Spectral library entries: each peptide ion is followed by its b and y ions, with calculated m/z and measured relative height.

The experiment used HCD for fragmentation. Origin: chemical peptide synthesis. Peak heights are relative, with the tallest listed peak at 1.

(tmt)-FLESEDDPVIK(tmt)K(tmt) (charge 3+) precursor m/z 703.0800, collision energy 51
* 367.27, 0.020 [y2++]
* 376.28, 0.460 [y1]
* 377.24, 1.000 [b1]
* 423.81, 0.030 [y3++]
* 473.35, 0.020 [y4++]
* 490.32, 0.360 [b2]
* 521.87, 0.060 [y5++]
* 619.37, 0.340 [b3]
* 706.40, 0.100 [b4]
* 733.53, 0.070 [y2]
* 835.44, 0.040 [b5]
* 846.62, 0.040 [y3]
* 950.47, 0.100 [b6]
* 1042.74, 0.020 [y5]
* 1065.49, 0.140 [b7]
* 1162.55, 0.010 [b8]

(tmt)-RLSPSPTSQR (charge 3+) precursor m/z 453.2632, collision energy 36
* 175.12, 0.480 [y1]
* 193.64, 0.170 [b1++]
* 250.18, 0.030 [b2++]
* 293.70, 0.190 [b3++]
* 294.66, 0.130 [y5++]
* 303.18, 0.060 [y2]
* 342.22, 0.040 [b4++]
* 385.74, 0.270 [b5++]
* 390.21, 0.160 [y3]
* 434.27, 0.050 [b6++]
* 484.79, 0.170 [b7++]
* 491.26, 0.430 [y4]
* 528.31, 0.130 [b8++]
* 588.31, 1.000 [y5]
* 592.34, 0.100 [b9++]
* 675.34, 0.320 [y6]
* 770.47, 0.110 [b5]
* 772.39, 0.270 [y7]
* 859.43, 0.090 [y8]
* 972.51, 0.080 [y9]

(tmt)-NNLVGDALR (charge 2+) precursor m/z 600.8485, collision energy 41
* 175.12, 1.000 [y1]
* 288.20, 0.060 [y2]
* 344.21, 0.220 [b1]
* 359.24, 0.920 [y3]
* 458.26, 0.560 [b2]
* 531.29, 0.110 [y5]
* 571.34, 0.560 [b3]
* 630.36, 0.070 [y6]
* 670.41, 0.180 [b4]
* 727.43, 0.080 [b5]
* 743.44, 0.060 [y7]
* 842.46, 0.660 [b6]
* 857.48, 0.140 [y8]
* 913.49, 0.160 [b7]

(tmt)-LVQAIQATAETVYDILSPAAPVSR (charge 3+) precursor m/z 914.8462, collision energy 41
* 175.12, 0.180 [y1]
* 262.15, 0.050 [y2]
* 343.25, 0.160 [b1]
* 349.20, 0.010 [y7++]
* 442.32, 0.150 [b2]
* 458.27, 0.290 [y4]
* 529.31, 0.070 [y5]
* 570.38, 0.330 [b3]
* 600.35, 0.040 [y6]
* 641.42, 1.000 [b4]
* 697.40, 0.630 [y7]
* 754.50, 0.820 [b5]
* 784.43, 0.470 [y8]
* 882.56, 0.390 [b6]
* 897.52, 0.280 [y9]
* 953.60, 0.260 [b7]
* 1010.60, 0.160 [y10]
* 1054.65, 0.140 [b8]
* 1125.63, 0.120 [y11]
* 1254.73, 0.050 [b10]
* 1288.69, 0.130 [y12]
* 1355.77, 0.010 [b11]
* 1387.76, 0.030 [y13]

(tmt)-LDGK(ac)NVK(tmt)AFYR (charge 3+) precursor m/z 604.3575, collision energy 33
* 175.12, 0.230 [y1]
* 338.18, 0.030 [y2]
* 343.21, 0.030 [b4++]
* 343.25, 0.190 [b1]
* 400.23, 0.020 [b5++]
* 449.76, 0.010 [b6++]
* 457.28, 0.040 [y5++]
* 458.28, 0.850 [b2]
* 485.25, 0.030 [y3]
* 506.81, 0.030 [y6++]
* 515.30, 0.020 [b3]
* 556.29, 0.030 [y4]
* 563.83, 0.020 [y7++]
* 628.39, 0.130 [b7++]
* 648.88, 0.010 [y8++]
* 663.91, 0.110 [b8++]
* 677.40, 1.000 [y9++]
* 685.41, 0.020 [b4]
* 734.91, 0.220 [y10++]
* 737.45, 0.100 [b9++]
* 799.45, 0.030 [b5]
* 818.98, 0.110 [b10++]
* 913.55, 0.010 [y5]

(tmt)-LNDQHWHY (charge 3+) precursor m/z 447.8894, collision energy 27
* 182.08, 0.310 [y1]
* 319.14, 0.200 [y2]
* 321.64, 0.150 [y4++]
* 343.25, 0.120 [b1]
* 385.67, 0.050 [y5++]
* 419.22, 0.190 [b5++]
* 457.30, 0.210 [b2]
* 505.22, 0.220 [y3]
* 512.26, 0.090 [b6++]
* 572.32, 1.000 [b3]
* 580.79, 0.160 [b7++]
* 642.28, 0.110 [y4]
* 700.38, 0.370 [b4]
* 837.44, 0.130 [b5]
* 1023.52, 0.070 [b6]

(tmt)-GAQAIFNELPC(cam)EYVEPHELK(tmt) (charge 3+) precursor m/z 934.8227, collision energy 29
* 120.08, 0.060 [imm. F]
* 287.19, 0.010 [b1]
* 358.23, 0.030 [b2]
* 376.28, 0.180 [y1]
* 378.23, 0.200 [y4++]
* 426.76, 0.370 [y5++]
* 486.29, 0.080 [b3]
* 489.36, 0.210 [y2]
* 491.28, 0.040 [y6++]
* 540.82, 0.030 [y7++]
* 557.32, 0.240 [b4]
* 618.40, 0.250 [y3]
* 622.35, 0.050 [y8++]
* 670.41, 0.540 [b5]
* 686.87, 0.020 [y9++]
* 755.46, 0.160 [y4]
* 766.88, 0.010 [y10++]
* 815.41, 0.390 [y11++]
* 817.48, 0.280 [b6]
* 852.51, 0.940 [y5]
* 871.95, 0.050 [y12++]
* 931.52, 0.150 [b7]
* 981.56, 0.290 [y6]
* 1060.56, 0.650 [b8]
* 1080.63, 0.160 [y7]
* 1093.03, 0.020 [b17++]
* 1173.65, 1.000 [b9]
* 1214.10, 0.020 [b19++]
* 1243.69, 0.110 [y8]
* 1372.73, 0.050 [y9]
* 1430.73, 0.020 [b11]
* 1532.76, 0.050 [y10]
* 1559.77, 0.050 [b12]
* 1629.81, 0.350 [y11]
* 1722.84, 0.030 [b13]
* 1821.90, 0.030 [b14]
* 1950.95, 0.050 [b15]

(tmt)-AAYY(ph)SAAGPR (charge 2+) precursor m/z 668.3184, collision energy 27
* 175.12, 0.350 [y1]
* 272.17, 0.490 [y2]
* 301.21, 0.950 [b1]
* 329.19, 1.000 [y3]
* 372.24, 0.660 [b2]
* 400.23, 0.290 [y4]
* 535.31, 0.210 [b3]
* 558.30, 0.090 [y6]
* 801.33, 0.130 [y7]
* 936.41, 0.300 [b6]
* 964.39, 0.430 [y8]
* 1007.44, 0.980 [b7]
* 1035.43, 0.720 [y9]
* 1064.47, 0.540 [b8]

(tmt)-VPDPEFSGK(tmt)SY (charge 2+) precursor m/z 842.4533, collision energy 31
* 329.24, 0.670 [b1]
* 426.29, 0.010 [b2]
* 541.32, 0.670 [b3]
* 572.30, 0.090 [y8++]
* 626.37, 0.020 [y3]
* 678.34, 0.070 [y10++]
* 683.39, 0.070 [y4]
* 708.40, 0.050 [b9++]
* 751.92, 0.040 [b10++]
* 767.41, 0.030 [b5]
* 770.42, 0.120 [y5]
* 914.48, 0.020 [b6]
* 917.49, 0.130 [y6]
* 1046.54, 0.020 [y7]
* 1143.59, 1.000 [y8]
* 1258.62, 0.040 [y9]
* 1355.67, 0.680 [y10]

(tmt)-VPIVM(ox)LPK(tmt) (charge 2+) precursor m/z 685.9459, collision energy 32
* 329.24, 1.000 [b1]
* 473.33, 0.435 [y2]
* 521.83, 0.217 [y7++]
* 539.38, 0.043 [b3]
* 586.41, 0.087 [y3]
* 638.44, 0.043 [b4]
* 733.45, 0.043 [y4]
* 1042.65, 0.261 [y7]

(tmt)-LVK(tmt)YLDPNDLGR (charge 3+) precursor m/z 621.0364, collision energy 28
* 175.12, 0.020 [y1]
* 343.25, 0.020 [b1]
* 345.22, 0.180 [y3]
* 400.29, 0.030 [b3++]
* 481.83, 0.030 [b4++]
* 538.37, 0.040 [b5++]
* 595.88, 1.000 [b6++]
* 671.35, 0.340 [y6]
* 758.94, 0.130 [b9++]
* 759.93, 0.030 [y11++]
* 844.00, 0.010 [b11++]

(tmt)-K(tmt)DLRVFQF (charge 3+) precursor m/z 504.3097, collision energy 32
* 166.09, 0.281 [y1]
* 294.14, 0.056 [y2]
* 294.22, 0.067 [b1++]
* 351.73, 1.000 [b2++]
* 408.27, 0.079 [b3++]
* 486.32, 0.090 [b4++]
* 535.86, 0.034 [b5++]
* 609.39, 0.259 [b6++]
* 673.42, 0.191 [b7++]
* 696.38, 0.034 [y5]
* 702.46, 0.056 [b2]
* 809.47, 0.618 [y6]
* 924.49, 0.067 [y7]